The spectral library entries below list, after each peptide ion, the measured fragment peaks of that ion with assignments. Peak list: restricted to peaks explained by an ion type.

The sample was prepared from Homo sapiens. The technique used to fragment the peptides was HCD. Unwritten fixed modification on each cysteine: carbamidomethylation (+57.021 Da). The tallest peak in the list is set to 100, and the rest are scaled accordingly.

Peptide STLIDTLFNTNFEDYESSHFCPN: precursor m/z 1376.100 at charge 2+
189.087 8 b2
216.097 9 internal NT
230.112 49 y2
284.160 100 b3-H2O
302.173 34 b3
312.155 16 internal IDT-H2O
330.168 14 internal IDT
390.146 15 y3
397.246 9 b4-H2O
415.257 15 b4
613.320 47 b6-H2O
631.334 30 b6
674.269 9 y5
726.407 25 b7-H2O
744.416 9 b7
848.344 34 y7
977.383 30 y8
1140.471 28 y9
1255.481 12 y10
1384.535 16 y11
1531.594 32 y12
1645.638 29 y13
1746.694 33 y14
1843.699 27 y15-NH3
1860.734 52 y15
1990.779 25 y16-NH3
2007.795 56 y16
2120.895 10 y17
Match probability: 0.99